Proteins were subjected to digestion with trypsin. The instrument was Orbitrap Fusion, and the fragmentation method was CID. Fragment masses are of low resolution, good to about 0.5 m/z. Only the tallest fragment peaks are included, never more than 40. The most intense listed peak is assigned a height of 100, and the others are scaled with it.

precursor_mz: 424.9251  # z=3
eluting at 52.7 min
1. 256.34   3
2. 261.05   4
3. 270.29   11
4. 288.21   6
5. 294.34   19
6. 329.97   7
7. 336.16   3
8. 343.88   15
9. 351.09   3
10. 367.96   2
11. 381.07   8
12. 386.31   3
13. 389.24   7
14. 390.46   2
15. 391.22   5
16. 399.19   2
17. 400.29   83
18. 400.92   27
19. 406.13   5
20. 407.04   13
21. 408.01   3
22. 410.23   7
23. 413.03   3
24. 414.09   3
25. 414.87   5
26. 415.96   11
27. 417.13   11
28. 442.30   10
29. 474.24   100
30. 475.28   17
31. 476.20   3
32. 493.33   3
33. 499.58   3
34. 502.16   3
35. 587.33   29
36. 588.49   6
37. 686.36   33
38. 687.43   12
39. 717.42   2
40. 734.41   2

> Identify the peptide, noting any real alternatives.
1) RIATPFLGELR - very high, 99%

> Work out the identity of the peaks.
b5++ or b2 (270.29), y2 (288.21), y5++ (294.34), b6++ (343.88), y3-H2O (399.19), b7++ (400.29), y3 (417.13), b4 (442.30), y4 (474.24), y4 isotope (475.28), y5 (587.33), y5 isotope (588.49), b6 (686.36), b6 isotope (687.43), y6-NH3 (717.42), y6 (734.41)

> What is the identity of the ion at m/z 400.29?
Ion b7++ is the peak at m/z 400.29: the first 7 residues (RIATPFL), charge 2+.

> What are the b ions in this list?
b4, b6 and b7.